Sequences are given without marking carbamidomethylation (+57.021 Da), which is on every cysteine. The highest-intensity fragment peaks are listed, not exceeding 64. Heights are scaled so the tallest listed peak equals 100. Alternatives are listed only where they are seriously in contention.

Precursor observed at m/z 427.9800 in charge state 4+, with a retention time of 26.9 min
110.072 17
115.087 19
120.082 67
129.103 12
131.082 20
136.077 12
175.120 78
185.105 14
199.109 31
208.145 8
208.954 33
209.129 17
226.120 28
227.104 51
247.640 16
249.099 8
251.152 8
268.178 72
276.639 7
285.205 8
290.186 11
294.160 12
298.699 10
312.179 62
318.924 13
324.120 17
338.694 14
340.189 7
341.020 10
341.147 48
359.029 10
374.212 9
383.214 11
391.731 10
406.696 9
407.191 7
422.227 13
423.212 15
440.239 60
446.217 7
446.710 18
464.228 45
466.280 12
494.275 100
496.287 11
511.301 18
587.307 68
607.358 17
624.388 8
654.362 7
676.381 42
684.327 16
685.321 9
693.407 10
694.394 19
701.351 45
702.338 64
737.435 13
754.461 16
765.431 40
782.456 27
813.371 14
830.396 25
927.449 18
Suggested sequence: KRPEISAPQ(deam)NFQHR
Confidence: tentative
Other contenders: KRPEISAPQN(deam)FQHR [tentative]
Protein: Serine/threonine-protein kinase PAK 6 (PAK6, Q9NQU5)
Explained peaks for the leading candidate:
175.120 → y1
312.179 → y2
440.239 → y3
587.307 → y4
294.160 → y4^2
701.351 → y5
830.396 → y6
927.449 → y7
464.228 → y7^2
285.205 → b2
511.301 → b4
624.388 → b5
782.456 → b7
391.731 → b7^2
422.227 → y3-18
423.212 → y3-17
684.327 → y5-17
813.371 → y6-17
407.191 → y6-17^2
268.178 → b2-17
494.275 → b4-17
247.640 → b4-17^2
607.358 → b5-17
693.407 → b6-18
694.394 → b6-17
765.431 → b7-17
754.461 → a7
199.109 → int(PE-28)
227.104 → int(PE)
340.189 → int(PEI)
341.147 → int(PQ(deam)N)
496.287 → int(RPEI)
110.072 → H immonium
120.082 → F immonium

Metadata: The sample material stems from Homo sapiens. The peptides come from proteins digested with trypsin. Precursors were fragmented using HCD.